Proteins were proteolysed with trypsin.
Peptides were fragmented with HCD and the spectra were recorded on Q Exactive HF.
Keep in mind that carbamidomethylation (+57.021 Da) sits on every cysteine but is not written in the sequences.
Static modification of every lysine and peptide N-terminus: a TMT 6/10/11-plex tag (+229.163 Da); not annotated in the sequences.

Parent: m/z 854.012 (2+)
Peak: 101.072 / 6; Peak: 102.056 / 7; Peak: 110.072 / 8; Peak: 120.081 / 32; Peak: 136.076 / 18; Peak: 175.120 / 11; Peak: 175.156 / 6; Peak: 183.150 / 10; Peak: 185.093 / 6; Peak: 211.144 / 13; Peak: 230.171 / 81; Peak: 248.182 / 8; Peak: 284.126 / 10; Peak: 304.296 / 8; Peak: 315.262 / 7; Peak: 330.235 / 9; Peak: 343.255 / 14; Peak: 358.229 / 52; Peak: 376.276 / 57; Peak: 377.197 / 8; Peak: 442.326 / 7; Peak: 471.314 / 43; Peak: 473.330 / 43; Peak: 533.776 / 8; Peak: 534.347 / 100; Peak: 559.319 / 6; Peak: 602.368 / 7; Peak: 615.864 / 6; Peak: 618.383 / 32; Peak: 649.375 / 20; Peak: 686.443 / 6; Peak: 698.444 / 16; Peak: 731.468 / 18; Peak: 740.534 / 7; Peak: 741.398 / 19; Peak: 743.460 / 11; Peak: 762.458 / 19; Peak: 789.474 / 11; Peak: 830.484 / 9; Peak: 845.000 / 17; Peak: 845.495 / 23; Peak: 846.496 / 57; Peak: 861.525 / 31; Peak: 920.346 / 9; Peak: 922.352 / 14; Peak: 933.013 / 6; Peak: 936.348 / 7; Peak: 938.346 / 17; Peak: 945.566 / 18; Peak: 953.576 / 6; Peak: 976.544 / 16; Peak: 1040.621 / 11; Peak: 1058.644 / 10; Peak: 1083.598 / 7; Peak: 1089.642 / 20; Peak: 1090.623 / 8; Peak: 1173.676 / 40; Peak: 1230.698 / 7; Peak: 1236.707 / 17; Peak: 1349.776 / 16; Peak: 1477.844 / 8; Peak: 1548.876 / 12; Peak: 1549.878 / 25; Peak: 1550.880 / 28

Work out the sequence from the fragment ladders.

Converting the precursor at m/z 854.012 (2+) to neutral mass gives 1706.009 Da.

y series, read from the C-terminus, starting from water plus a proton (19.018):
y1 376.276: +357.258 = K(+229.16)
y3 534.347: +158.071 = possibly A + S, or G + T (order not shown)
y4 649.375: +115.028 = D
y5 762.458: +113.083 = L/I
y6 861.525: +99.067 = V
y7 976.544: +115.019 = D
y8 1089.642: +113.098 = L/I
y9 1236.707: +147.065 = F
y10 1349.776: +113.069 = L/I
MH+ - last y ion: 357.24 = Q with the terminal +229.16

b series read N-terminus first; origin at a proton (1.007):
b1 358.229: +357.222 = Q with the terminal +229.16
b2 471.314: +113.085 = L/I
b3 618.383: +147.069 = F
b4 731.468: +113.085 = L/I
b5 846.496: +115.028 = D
b6 945.566: +99.070 = V
b7 1058.644: +113.078 = L/I
b8 1173.676: +115.032 = D
b9 1230.698: +57.022 = G
Step from the final b ion to the whole peptide (MH+ - H2O): 458.31 = possibly K(+229.16) + T (order not shown)

From b 1230.698, y 376.276 and the neutral mass: 101.05 = T

Peptide: QLFLDVLDGTK | calculated mass: 1706.002 Da. Telling L from I takes more than these masses.

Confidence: 99%
Peaks accounted for: 101.07 = imm Q, 120.08 = imm F, 230.17 = tag ion, 330.24 = a1, 358.23 = b1, 376.28 = y1, 471.31 = b2, 534.35 = y3, 618.38 = b3, 649.38 = y4, 731.47 = b4, 762.46 = y5, 845.00 = precursor-18(2+), 845.50 = precursor-17(2+), 846.50 = b5, 861.53 = y6, 945.57 = b6, 976.54 = y7, 1058.64 = b7, 1089.64 = y8, 1173.68 = b8, 1230.70 = b9, 1236.71 = y9, 1349.78 = y10